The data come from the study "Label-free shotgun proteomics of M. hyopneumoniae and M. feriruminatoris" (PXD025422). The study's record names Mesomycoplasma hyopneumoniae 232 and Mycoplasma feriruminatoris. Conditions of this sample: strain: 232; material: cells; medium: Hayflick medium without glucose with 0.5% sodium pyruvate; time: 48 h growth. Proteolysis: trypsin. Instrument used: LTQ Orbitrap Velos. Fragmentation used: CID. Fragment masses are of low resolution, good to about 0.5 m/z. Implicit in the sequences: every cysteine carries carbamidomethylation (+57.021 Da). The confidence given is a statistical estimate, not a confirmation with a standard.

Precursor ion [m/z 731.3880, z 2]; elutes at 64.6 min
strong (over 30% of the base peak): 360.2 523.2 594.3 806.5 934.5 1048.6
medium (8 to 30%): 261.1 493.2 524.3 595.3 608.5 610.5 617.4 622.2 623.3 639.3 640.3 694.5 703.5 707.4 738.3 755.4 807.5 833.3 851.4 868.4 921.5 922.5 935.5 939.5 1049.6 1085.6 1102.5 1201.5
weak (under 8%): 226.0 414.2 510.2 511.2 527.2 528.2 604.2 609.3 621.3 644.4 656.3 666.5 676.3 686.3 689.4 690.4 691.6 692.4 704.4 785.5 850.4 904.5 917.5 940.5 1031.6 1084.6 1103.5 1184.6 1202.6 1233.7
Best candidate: LDGQNQVLAYVNK - 99%
PTMs: none
Molecular formula: C64H104N18O21
Matched intensity: 79%
Backbone bonds with an ion: 9 of 12
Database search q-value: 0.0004
Protein's organism: Mesomycoplasma hyopneumoniae
Fragment ions: 261.1 -> y2, 360.2 -> y3, 414.2 -> b4, 510.2 -> b5-H2O, 523.2 -> y4, 524.3 -> y4 iso1, 528.2 -> b5, 594.3 -> y5, 595.3 -> y5 iso1, 617.4 -> y11 2+, 639.3 -> b6-NH3, 640.3 -> b6-NH3 iso1, 656.3 -> b6, 689.4 -> y6-H2O, 707.4 -> y6, 738.3 -> b7-NH3, 755.4 -> b7, 806.5 -> y7, 807.5 -> y7 iso1, 850.4 -> b8-H2O, 851.4 -> b8-NH3, 868.4 -> b8, 917.5 -> y8-NH3, 921.5 -> b9-H2O, 922.5 -> b9-NH3, 934.5 -> y8, 935.5 -> y8 iso1, 939.5 -> b9, 940.5 -> b9 iso1, 1031.6 -> y9-NH3, 1048.6 -> y9, 1049.6 -> y9 iso1, 1084.6 -> b10-H2O, 1102.5 -> b10, 1103.5 -> b10 iso1, 1184.6 -> b11-NH3, 1201.5 -> b11, 1202.6 -> b11 iso1, 1233.7 -> y11